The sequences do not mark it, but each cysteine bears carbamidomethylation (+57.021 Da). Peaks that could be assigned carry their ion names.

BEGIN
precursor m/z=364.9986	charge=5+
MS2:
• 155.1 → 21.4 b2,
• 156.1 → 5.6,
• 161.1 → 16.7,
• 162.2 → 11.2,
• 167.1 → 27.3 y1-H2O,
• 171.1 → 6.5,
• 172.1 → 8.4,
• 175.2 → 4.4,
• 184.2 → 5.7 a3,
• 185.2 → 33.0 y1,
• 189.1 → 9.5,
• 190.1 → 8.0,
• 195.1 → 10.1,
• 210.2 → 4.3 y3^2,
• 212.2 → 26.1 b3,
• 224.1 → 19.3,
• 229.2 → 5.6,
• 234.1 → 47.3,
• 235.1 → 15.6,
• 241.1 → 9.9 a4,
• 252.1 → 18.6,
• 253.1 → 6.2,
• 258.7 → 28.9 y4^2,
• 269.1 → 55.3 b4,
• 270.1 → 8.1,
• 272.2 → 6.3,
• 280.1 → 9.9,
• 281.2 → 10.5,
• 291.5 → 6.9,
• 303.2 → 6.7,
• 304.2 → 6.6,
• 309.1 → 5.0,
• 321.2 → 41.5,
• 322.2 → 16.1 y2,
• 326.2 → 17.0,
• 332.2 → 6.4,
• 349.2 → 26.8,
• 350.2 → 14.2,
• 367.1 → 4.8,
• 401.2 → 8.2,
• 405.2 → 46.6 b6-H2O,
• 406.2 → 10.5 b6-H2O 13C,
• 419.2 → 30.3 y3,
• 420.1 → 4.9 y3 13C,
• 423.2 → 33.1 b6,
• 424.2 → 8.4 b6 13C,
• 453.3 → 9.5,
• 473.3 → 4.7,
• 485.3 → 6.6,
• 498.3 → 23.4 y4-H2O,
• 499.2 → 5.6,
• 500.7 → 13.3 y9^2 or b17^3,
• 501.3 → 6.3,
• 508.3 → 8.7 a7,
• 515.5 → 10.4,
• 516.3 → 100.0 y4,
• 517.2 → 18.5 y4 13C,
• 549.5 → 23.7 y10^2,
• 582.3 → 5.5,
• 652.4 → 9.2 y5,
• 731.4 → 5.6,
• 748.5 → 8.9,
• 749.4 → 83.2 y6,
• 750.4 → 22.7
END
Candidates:
#1 PGGGPGLSTPGGHPK[Label:13C(6)15N(2)]PPHR[Label:13C(6)15N(4)] | confident
Modified residues: a heavy SILAC label on K15 and a heavy SILAC label on R19
Molecular formula: C67[13C]12H123N21[15N]6O22
Calculated mass: 1819.9561 Da
Intensity explained: 58%
Backbone bonds with an ion: 11 of 18
Protein: Splicing factor, proline- and glutamine-rich (SFPQ, P23246)
Residues whose order the peaks leave open: P1-G2, P5-G6, L7-T9, P10-H13

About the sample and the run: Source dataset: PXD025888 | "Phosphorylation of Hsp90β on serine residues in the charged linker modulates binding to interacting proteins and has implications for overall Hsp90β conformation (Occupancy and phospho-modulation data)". Sample species: Homo sapiens. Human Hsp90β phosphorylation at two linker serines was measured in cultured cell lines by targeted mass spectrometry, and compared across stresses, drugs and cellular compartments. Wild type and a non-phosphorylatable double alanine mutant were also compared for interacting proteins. Analysis was carried out on Orbitrap Fusion. Fragment masses are of low resolution, good to about 0.5 m/z.